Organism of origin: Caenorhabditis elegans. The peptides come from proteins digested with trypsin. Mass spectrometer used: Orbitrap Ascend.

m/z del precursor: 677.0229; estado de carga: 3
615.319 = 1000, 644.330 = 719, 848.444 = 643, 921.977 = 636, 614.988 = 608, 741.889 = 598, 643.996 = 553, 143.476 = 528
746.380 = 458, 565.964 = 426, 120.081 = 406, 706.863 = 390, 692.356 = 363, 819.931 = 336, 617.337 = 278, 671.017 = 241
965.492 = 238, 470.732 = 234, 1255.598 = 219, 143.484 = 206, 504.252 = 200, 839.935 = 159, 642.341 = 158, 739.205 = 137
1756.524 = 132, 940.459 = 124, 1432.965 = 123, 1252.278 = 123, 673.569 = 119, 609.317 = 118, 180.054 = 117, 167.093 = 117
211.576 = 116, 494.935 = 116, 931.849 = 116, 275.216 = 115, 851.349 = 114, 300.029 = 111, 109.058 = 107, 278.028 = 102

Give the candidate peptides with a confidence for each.
VSFGGVVKDSLH[+57.0215]ELSGGQR
Chance of being right: 0.90

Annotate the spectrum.
504.252,y5
617.337,y6
746.380,y7
940.459,y8
470.732,y8++
1255.598,y11
692.356,y12++
741.889,y13++
819.931,y15++
848.444,y16++
565.964,y16+++
921.977,y17++
614.988,y17+++
965.492,y18++
643.996,y18+++
642.341,b12++
706.863,b13++
839.935,y16-NH3++
671.017,parent-H2O+++
120.081,imm F
615.319,y17+++ isotope
644.330,y18+++ isotope